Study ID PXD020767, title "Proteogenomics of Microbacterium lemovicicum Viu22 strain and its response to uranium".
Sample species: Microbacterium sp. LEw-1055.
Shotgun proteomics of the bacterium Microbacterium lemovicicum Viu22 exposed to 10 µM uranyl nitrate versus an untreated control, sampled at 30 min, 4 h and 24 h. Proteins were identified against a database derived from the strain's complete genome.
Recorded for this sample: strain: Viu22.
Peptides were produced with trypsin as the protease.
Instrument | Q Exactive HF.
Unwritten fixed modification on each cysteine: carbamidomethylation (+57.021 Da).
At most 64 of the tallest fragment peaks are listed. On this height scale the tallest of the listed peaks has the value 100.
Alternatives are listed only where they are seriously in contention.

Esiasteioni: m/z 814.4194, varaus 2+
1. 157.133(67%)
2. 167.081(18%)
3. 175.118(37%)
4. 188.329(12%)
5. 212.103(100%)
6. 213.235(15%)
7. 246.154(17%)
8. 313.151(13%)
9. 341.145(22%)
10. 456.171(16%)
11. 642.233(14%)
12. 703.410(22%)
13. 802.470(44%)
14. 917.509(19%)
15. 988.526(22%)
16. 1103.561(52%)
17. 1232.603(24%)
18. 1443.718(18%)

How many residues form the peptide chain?
15 residues long.

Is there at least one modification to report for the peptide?
Modifications to report: none.

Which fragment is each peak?
y1 175.118, y2 246.154, y6 703.410, y7 802.470, y8 917.509, y9 988.526, y10 1103.561, y11 1232.603, y13 1443.718, a2 157.133, internal PN 212.103, internal PNE 341.145, internal PNED 456.171, internal PNEDAD 642.233

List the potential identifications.
ALPNEDADVSKEIAR
Probability correct: 0.99

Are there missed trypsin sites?
Missed cleavage count: 1; located after K11.

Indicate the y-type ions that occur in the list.
y1, y2, y6, y7, y8, y9, y10, y11 and y13.